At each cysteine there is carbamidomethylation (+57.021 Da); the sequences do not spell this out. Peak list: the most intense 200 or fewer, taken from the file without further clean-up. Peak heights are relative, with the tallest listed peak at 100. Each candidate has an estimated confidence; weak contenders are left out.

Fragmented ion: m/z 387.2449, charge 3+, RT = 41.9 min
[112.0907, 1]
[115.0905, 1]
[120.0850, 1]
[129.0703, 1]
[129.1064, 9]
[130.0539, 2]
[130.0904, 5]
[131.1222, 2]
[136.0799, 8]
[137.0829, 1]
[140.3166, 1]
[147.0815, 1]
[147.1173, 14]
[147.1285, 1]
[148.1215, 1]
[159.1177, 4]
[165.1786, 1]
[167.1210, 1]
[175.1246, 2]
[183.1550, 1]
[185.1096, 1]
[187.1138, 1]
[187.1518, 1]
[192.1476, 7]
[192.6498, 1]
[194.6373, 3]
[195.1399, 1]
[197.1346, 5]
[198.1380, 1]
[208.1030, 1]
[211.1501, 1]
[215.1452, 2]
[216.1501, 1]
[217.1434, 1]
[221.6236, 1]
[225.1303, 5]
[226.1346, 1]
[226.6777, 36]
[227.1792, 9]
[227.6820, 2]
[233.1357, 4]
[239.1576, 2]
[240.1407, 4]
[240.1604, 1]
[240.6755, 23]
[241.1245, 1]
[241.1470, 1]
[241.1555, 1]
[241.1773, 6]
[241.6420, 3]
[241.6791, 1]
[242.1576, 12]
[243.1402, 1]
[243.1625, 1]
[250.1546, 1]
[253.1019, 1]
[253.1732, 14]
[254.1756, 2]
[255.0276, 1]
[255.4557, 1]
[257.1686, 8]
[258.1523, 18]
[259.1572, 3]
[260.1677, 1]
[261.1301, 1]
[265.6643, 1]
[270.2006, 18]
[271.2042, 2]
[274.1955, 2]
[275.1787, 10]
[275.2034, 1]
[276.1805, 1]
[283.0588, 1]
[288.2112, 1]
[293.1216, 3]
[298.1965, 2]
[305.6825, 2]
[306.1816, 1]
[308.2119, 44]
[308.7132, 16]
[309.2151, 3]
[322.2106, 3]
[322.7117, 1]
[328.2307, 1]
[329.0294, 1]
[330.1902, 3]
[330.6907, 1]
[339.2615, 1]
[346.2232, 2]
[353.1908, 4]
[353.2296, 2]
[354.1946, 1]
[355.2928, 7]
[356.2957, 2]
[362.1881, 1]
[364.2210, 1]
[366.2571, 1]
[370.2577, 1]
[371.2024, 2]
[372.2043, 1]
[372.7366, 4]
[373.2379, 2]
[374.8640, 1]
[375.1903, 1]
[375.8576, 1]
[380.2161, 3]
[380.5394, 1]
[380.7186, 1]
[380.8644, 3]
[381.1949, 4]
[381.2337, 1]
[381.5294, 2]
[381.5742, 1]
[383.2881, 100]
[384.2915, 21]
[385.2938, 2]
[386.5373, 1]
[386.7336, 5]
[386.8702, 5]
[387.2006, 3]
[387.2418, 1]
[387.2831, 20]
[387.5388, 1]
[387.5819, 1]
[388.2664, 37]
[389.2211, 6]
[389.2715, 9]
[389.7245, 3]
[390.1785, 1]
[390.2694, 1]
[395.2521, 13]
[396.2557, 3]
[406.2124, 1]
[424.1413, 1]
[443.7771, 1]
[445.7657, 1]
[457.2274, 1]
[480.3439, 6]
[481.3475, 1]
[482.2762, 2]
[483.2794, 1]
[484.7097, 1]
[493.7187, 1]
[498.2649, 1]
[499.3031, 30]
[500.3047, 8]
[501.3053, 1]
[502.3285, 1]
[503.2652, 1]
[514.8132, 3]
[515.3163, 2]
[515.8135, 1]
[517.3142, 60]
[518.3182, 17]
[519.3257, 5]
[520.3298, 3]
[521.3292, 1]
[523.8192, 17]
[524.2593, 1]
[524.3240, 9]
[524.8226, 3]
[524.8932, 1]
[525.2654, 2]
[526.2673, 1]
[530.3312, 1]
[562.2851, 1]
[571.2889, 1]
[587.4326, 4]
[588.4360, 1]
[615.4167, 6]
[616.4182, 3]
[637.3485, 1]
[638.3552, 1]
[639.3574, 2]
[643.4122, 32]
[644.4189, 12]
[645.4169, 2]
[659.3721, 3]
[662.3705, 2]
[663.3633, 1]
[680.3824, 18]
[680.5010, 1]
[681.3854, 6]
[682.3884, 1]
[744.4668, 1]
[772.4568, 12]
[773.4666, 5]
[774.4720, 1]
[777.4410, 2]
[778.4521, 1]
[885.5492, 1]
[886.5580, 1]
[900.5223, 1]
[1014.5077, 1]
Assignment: LRLPYQ(deam)IKK
Conf.: 85%
Could also be: nothing close
Chemical formula: C55H94N14O13 | Theoretical neutral mass: 1158.7125 Da | Protein match: E3 ubiquitin-protein ligase UBR4 (UBR4, Q5T4S7) | Species: Homo sapiens | Residues whose order the peaks leave open: P4-I7
Ions assigned:
523.8192 → y8^2
524.3240 → y8^2 M+1
524.8226 → y8^2 M+2
777.4410 → y6
387.2418 → prec^3
366.2571 → b3-NH3
381.5742 → prec-NH3^3
663.3633 → y5-NH3
445.7657 → y7^2
381.2337 → prec-H2O^3
275.2034 → y2

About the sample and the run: Organism: Homo sapiens. Fragmented using HCD.